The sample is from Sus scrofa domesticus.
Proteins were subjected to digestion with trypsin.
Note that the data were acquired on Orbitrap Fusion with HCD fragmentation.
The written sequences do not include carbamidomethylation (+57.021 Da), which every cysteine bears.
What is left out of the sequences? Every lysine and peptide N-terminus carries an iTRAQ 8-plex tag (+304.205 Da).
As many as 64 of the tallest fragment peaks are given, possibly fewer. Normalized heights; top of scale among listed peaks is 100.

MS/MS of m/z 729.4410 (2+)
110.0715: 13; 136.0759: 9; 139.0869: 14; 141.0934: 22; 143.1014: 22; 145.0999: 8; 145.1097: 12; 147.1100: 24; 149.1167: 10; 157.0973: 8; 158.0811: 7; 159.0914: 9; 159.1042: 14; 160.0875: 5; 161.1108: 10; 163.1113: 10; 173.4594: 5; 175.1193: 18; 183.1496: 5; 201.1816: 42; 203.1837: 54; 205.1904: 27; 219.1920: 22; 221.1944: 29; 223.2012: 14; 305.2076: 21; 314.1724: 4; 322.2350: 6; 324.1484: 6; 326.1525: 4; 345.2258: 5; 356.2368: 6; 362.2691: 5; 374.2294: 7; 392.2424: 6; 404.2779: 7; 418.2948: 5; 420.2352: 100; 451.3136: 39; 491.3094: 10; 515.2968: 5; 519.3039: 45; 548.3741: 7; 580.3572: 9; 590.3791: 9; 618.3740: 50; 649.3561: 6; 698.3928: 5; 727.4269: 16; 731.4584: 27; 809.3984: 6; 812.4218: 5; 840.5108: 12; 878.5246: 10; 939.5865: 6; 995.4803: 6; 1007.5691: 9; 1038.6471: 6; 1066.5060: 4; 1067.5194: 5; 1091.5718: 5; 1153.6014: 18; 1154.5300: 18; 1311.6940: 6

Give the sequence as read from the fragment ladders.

The 2+ precursor at m/z 729.4410 corresponds to a neutral mass of 1456.867 Da.

y ladder as read from the C-terminus, with water plus a proton (19.018) as the base:
y1 451.3136: +432.2958 = K(+304.21)
y2 580.3572: +129.0436 = E
y3 727.4269: +147.0697 = F
y4 840.5108: +113.0839 = L/I
y5 939.5865: +99.0757 = V
y6 1038.6471: +99.0606 = V
What is left from the last y ion to MH+: 419.23 = D with the terminal +304.21

The b ladder begins at 1.007 (a proton) and is read from the N-terminus:
b1 420.2352: +419.2279 = D with the terminal +304.21
b2 519.3039: +99.0687 = V
b3 618.3740: +99.0701 = V
b4 731.4584: +113.0844 = L/I
b5 878.5246: +147.0662 = F
b6 1007.5691: +129.0445 = E
From the final b ion to the full peptide (MH+, water subtracted): 432.30 = K(+304.21)

Assigned peptide DVVLFEK, theoretical mass 1456.875 Da. Telling L from I takes more than these masses.

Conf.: 0.99
Interpreted peaks:
420.2352 → b1+
618.3740 → b3+
519.3039 → b2+
451.3136 → y1+
731.4584 → b4+
727.4269 → y3+
840.5108 → y4+
491.3094 → a2+
878.5246 → b5+
580.3572 → y2+
1007.5691 → b6+
590.3791 → a3+
392.2424 → a1+
1038.6471 → y6+
939.5865 → y5+